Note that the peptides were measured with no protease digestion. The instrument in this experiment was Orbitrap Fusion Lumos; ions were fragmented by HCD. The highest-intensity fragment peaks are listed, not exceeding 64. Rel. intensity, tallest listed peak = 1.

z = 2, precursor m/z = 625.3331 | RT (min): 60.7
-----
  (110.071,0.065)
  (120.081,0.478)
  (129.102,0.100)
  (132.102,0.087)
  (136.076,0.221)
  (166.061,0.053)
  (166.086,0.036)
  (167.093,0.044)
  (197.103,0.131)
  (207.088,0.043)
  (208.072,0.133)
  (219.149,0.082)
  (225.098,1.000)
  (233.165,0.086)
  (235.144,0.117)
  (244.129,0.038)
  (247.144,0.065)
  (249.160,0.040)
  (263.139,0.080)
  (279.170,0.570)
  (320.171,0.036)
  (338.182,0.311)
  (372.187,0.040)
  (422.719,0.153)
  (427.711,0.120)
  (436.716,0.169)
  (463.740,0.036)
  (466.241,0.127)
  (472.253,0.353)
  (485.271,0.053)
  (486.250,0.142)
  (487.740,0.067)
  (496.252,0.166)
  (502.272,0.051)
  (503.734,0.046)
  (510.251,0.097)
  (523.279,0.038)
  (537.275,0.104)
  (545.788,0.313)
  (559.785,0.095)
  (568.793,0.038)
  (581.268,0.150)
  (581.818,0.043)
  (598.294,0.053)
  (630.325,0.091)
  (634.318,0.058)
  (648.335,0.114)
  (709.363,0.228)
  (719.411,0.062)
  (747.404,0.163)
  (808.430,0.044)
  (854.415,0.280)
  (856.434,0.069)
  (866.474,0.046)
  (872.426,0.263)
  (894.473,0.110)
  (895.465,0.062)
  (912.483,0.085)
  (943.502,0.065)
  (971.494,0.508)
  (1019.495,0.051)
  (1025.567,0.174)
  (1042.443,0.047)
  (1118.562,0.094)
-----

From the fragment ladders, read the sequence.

With m/z 625.3331 and charge 2+, the precursor has a neutral mass of 1248.652 Da.

y series, C-terminal residue first, counted from water plus a proton (19.018):
y1 132.102: +113.084 = L/I
y2 279.170: +147.068 = F
y(n) 912.483: +633.313 = residues left unassigned
y(n) 1025.567: +113.084 = L/I
Gap from the last y ion to MH+: 224.09 = a gap that fits H + S (order open)

Series: b; read from: N-terminus; start: a proton (1.007):
b2 225.098: +224.091 = a gap that fits H + S (order open)
b3 338.182: +113.084 = L/I
b4 466.241: +128.059 = Q
b5 581.268: +115.027 = D
b6 709.363: +128.095 = K
b7 872.426: +163.063 = Y
b8 971.494: +99.068 = V
b9 1118.562: +147.068 = F
The last b ion falls 113.09 short of MH+ minus water, which corresponds to L/I

Sequence with mass gaps: {224.091}LQDKYVFL. Any L could be I.

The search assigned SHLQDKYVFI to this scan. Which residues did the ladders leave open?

- SH: calculated 224.091, observed 224.091
Total: 1248.650 Da calculated, 1248.652 Da from the precursor.

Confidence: secure, 99%
Fragment annotation:
mz,ion
110.07,immonium H
120.08,immonium F
132.10,y1
136.08,immonium Y
197.10,a2
207.09,b2-H2O
219.15,int. VF-CO
225.10,b2
235.14,int. YV-CO
244.13,int. DK
247.14,int. VF
263.14,int. YV
279.17,y2
320.17,b3-H2O
338.18,b3
372.19,int. QDK
427.71,b7-H2O^2
436.72,b7^2
466.24,b4
485.27,int. LQDK
486.25,b8^2
559.79,b9^2
581.27,b5
581.82,y9^2
709.36,b6
854.42,b7-H2O
872.43,b7
894.47,y7-H2O
912.48,y7
943.50,a8
971.49,b8
1025.57,y8
1118.56,b9